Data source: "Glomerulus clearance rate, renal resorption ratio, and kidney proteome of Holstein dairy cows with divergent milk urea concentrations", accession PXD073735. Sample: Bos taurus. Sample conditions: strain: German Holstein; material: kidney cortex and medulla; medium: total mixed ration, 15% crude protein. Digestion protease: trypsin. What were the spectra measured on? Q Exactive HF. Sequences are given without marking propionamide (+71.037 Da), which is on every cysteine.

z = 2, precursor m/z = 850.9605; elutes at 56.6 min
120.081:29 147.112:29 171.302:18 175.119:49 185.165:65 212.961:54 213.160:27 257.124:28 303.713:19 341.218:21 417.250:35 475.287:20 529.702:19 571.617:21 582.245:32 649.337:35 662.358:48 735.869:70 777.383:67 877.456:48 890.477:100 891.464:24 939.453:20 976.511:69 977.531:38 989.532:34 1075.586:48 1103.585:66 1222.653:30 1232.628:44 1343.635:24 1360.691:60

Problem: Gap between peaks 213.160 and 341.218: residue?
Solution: The step is 128.058; glutamine (Q) has residue mass 128.059 and matches it.

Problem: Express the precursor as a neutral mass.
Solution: (m/z − 1.00728) × 2 = 1699.906 Da.

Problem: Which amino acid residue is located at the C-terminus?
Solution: Arginine, written R.

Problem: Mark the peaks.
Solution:
175.12 y1 +R
417.25 y3 +EL
649.34 y5 +TM
777.38 y6 +Q
890.48 y7 +I
989.53 y8 +V
1103.59 y9 +N
1232.63 y10 +E
1360.69 y11 +Q
213.16 b2 +IV
341.22 b3 +Q
735.87 y12-H2O++
185.17 a2
257.12 int(QQ)

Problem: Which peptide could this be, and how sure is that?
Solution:
1) IVQQENVIQTMELR 0.90

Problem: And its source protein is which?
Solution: Sorting nexin-8 (SNX8, Q2KHV6), residues 371 to 384.

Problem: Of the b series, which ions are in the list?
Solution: b2 and b3.

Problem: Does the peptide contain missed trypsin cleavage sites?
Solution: Missed sites: 0.

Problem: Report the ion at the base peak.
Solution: m/z 890.477 = y7; the last 7 residues (IQTMELR), charge 1+.